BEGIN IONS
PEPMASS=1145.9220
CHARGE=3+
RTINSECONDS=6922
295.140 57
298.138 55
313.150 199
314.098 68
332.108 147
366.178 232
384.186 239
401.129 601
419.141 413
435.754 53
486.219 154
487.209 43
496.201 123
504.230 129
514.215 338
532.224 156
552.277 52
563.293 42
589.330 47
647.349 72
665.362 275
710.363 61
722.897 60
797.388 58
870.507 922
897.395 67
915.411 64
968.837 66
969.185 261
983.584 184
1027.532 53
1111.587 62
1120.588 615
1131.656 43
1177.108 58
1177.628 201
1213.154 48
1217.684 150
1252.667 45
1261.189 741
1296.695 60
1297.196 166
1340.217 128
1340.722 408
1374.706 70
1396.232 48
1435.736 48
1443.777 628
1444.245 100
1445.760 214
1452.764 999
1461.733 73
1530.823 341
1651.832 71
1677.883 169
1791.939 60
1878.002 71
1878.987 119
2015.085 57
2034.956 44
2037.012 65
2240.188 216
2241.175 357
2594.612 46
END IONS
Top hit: DTDSLPQSAPALPGAHSLFSPESFLPALTEALR
Probability: 99%
Competing matches: none
Modifications: none | Formula: C154H239N39O50 | Monoisotopic mass: 3434.7358 Da | Precursor error: +2.4 ppm | Intensity explained: 77% | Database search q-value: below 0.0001 | Protein match: Bifunctional uridylyltransferase/uridylyl-removing enzyme (glnD, A1B928) | Residues: 5-37
Fragment assignments:
295.140 → internal PQS-H2O
313.150 → internal PQS
314.098 → b3-H2O
332.108 → b3
384.186 → internal PQSA
401.129 → b4-H2O
419.141 → b4
435.754 → y8(2+)
504.230 → a5
514.215 → b5-H2O
532.224 → b5
552.277 → internal PQSAPA
563.293 → internal PGAHSL
589.330 → y5
665.362 → y12-NH3(2+)
870.507 → y8
897.395 → b9-H2O
915.411 → b9
983.584 → y9
1111.587 → y21-H2O(2+)
1120.588 → y21(2+)
1177.108 → y22(2+)
1217.684 → y11
1252.667 → y24-NH3(2+)
1261.189 → y24(2+)
1296.695 → y25(2+)
1297.196 → y25(2+) M+1
1340.217 → y26(2+)
1443.777 → y13
1444.245 → y28-NH3(2+)
1452.764 → y28(2+)
1530.823 → y14
1651.832 → y32-H2O(2+)
1677.883 → y15
1878.002 → y17
2015.085 → y18
2240.188 → y21
2241.175 → y21 M+1

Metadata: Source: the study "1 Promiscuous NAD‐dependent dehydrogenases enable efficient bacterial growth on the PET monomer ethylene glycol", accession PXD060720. Species sampled: Paracoccus denitrificans SD1. Sample conditions: material: cells. Protein cleavage by trypsin. The measurements used Orbitrap Exploris 480 as the mass spectrometer and HCD for fragmentation.